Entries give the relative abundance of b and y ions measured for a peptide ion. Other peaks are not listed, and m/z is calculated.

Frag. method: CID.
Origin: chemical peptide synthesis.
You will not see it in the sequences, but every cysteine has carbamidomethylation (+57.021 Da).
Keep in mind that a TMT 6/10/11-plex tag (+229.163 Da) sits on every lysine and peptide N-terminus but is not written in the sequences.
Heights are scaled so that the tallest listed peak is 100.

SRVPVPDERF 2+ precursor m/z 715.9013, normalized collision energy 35
(322.187 : 9) <y2>
(433.276 : 3) <b6++>
(451.230 : 68) <y3>
(473.303 : 3) <b2>
(490.790 : 4) <b7++>
(555.311 : 7) <b8++>
(572.372 : 2) <b3>
(633.362 : 16) <b9++>
(663.310 : 3) <y5>
(768.493 : 3) <b5>
(859.431 : 3) <y7>
(958.499 : 3) <y8>
(980.573 : 100) <b7>
(1109.615 : 6) <b8>

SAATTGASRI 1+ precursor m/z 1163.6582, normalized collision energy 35
(375.235 : 2) <y3>
(388.239 : 13) <b2>
(446.272 : 1) <y4>
(459.276 : 18) <b3>
(503.294 : 6) <y5>
(560.324 : 26) <b4>
(604.341 : 8) <y6>
(661.372 : 27) <b5>
(705.389 : 4) <y7>
(718.393 : 34) <b6>
(776.426 : 7) <y8>
(789.430 : 58) <b7>
(847.463 : 8) <y9>
(876.462 : 36) <b8>
(1032.564 : 100) <b9>

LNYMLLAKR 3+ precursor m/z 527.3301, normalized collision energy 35
(175.119 : 11) <y1>
(266.692 : 1) <y2++>
(302.211 : 4) <y3++>
(343.254 : 7) <b1>
(358.753 : 3) <y4++>
(415.295 : 5) <y5++>
(457.297 : 11) <b2>
(480.815 : 4) <y6++>
(532.377 : 2) <y2>
(562.347 : 7) <y7++>
(603.414 : 5) <y3>
(619.368 : 23) <y8++>
(620.361 : 50) <b3>
(703.436 : 100) <b8++>
(716.498 : 6) <y4>
(751.401 : 32) <b4>
(829.582 : 3) <y5>
(864.485 : 29) <b5>
(960.623 : 2) <y6>
(977.569 : 4) <b6>
(1048.606 : 3) <b7>

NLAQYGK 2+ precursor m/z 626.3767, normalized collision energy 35
(344.213 : 29) <b1>
(376.276 : 35) <y1>
(433.297 : 27) <y2>
(457.297 : 37) <b2>
(528.334 : 27) <b3>
(596.361 : 100) <y3>
(656.393 : 28) <b4>
(724.419 : 27) <y4>
(795.456 : 54) <y5>
(819.456 : 17) <b5>
(876.478 : 56) <b6>
(908.540 : 21) <y6>

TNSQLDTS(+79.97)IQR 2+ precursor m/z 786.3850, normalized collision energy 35
(303.178 : 5) <y2>
(331.218 : 2) <b1>
(416.262 : 10) <y3>
(445.261 : 3) <b2>
(532.293 : 3) <b3>
(583.260 : 3) <y4>
(660.351 : 5) <b4>
(684.308 : 23) <y5>
(773.435 : 5) <b5>
(799.335 : 2) <y6>
(888.462 : 100) <b6>
(912.419 : 4) <y7>
(989.510 : 5) <b7>
(1040.477 : 2) <y8>
(1127.509 : 2) <y9>
(1241.552 : 2) <y10>
(1397.651 : 5) <b10>

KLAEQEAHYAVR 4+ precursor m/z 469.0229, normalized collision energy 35
(175.119 : 4) <y1>
(274.187 : 1) <y2>
(294.218 : 3) <b1++>
(323.177 : 18) <y5++>
(345.224 : 16) <y3>
(350.760 : 3) <b2++>
(358.696 : 35) <y6++>
(386.278 : 8) <b3++>
(423.217 : 1) <y7++>
(429.554 : 1) <y11+++>
(450.800 : 22) <b4++>
(455.935 : 38) <b8+++>
(487.246 : 2) <y8++>
(508.288 : 48) <y4>
(510.289 : 11) <b9+++>
(514.829 : 16) <b5++>
(533.968 : 7) <b10+++>
(566.991 : 7) <b11+++>
(579.350 : 100) <b6++>
(587.428 : 2) <b1>
(614.869 : 62) <b7++>
(643.828 : 2) <y11++>
(645.347 : 14) <y5>
(683.398 : 5) <b8++>
(716.384 : 2) <y6>

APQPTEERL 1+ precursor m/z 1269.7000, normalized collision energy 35
(398.260 : 3) <b2>
(417.246 : 19) <y3>
(526.319 : 41) <b3>
(546.288 : 3) <y4>
(623.371 : 1) <b4>
(647.336 : 2) <y5>
(724.419 : 15) <b5>
(744.389 : 25) <y6>
(853.462 : 100) <b6>
(969.500 : 58) <y8>
(982.504 : 94) <b7>
(1138.605 : 92) <b8>

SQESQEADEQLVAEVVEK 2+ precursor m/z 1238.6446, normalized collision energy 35
(376.276 : 16) <y1>
(445.261 : 7) <b2>
(505.318 : 24) <y2>
(574.303 : 19) <b3>
(604.387 : 22) <y3>
(661.335 : 5) <b4>
(703.455 : 18) <y4>
(789.394 : 20) <b5>
(832.498 : 18) <y5>
(903.535 : 49) <y6>
(908.481 : 2) <y14++>
(918.437 : 39) <b6>
(951.997 : 2) <y15++>
(989.474 : 21) <b7>
(1002.603 : 27) <y7>
(1016.518 : 2) <y16++>
(1080.547 : 2) <y17++>
(1104.501 : 100) <b8>
(1115.687 : 19) <y8>
(1243.746 : 2) <y9>
(1361.602 : 22) <b10>
(1372.788 : 36) <y10>
(1474.686 : 27) <b11>
(1487.815 : 13) <y11>
(1558.853 : 18) <y12>
(1573.754 : 29) <b12>
(1644.791 : 8) <b13>
(1687.895 : 8) <y13>
(1773.834 : 12) <b14>
(1815.954 : 1) <y14>
(1872.902 : 10) <b15>
(1902.986 : 7) <y15>
(1971.971 : 8) <b16>

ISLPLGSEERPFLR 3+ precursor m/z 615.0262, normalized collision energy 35
(175.119 : 5) <y1>
(266.666 : 4) <y4++>
(288.203 : 3) <y2>
(343.254 : 15) <b1>
(344.716 : 47) <y5++>
(409.238 : 60) <y6++>
(430.286 : 23) <b2>
(435.271 : 6) <y3>
(473.759 : 2) <y7++>
(517.275 : 3) <y8++>
(532.324 : 65) <y4>
(543.370 : 91) <b3>
(545.786 : 9) <y9++>
(602.328 : 2) <y10++>
(640.423 : 4) <b4>
(650.854 : 18) <y11++>
(656.377 : 22) <b10++>
(688.425 : 5) <y5>
(707.396 : 11) <y12++>
(750.912 : 79) <y13++>
(753.507 : 23) <b5>
(778.438 : 35) <b12++>
(810.529 : 14) <b6>
(817.468 : 5) <y6>
(834.980 : 100) <b13++>
(897.561 : 7) <b7>
(1026.603 : 26) <b8>
(1090.564 : 1) <y9>
(1155.646 : 11) <b9>
(1300.701 : 2) <y11>